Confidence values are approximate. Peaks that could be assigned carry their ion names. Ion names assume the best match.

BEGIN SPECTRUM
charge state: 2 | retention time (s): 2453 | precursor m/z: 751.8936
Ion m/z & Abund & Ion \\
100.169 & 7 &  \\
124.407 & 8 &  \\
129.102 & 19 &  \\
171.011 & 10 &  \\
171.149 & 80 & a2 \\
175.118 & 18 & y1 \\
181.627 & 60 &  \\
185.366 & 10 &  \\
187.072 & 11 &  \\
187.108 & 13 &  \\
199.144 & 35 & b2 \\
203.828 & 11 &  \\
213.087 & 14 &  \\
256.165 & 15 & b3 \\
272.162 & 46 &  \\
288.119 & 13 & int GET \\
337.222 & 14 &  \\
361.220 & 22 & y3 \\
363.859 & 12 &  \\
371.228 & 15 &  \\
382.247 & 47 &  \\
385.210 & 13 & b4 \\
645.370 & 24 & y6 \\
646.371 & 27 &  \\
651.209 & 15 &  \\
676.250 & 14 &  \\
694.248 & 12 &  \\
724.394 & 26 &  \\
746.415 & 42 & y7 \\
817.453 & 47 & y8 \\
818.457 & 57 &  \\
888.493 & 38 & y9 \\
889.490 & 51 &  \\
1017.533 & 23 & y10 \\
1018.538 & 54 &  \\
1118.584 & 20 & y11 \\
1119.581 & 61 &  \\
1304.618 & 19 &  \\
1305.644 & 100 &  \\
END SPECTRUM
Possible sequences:
* VVGETEAATGQVSVR (99%)
Mods: none; Formula: C62H107N19O24; Precursor error: -0.7 ppm; Specificity: one end was not made by the enzyme

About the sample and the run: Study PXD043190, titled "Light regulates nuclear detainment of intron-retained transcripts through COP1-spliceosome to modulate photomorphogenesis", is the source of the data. In terms of species, the sample is from Arabidopsis thaliana. The protein sample was treated with trypsin for digestion. Data were collected with HCD fragmentation on Orbitrap Fusion.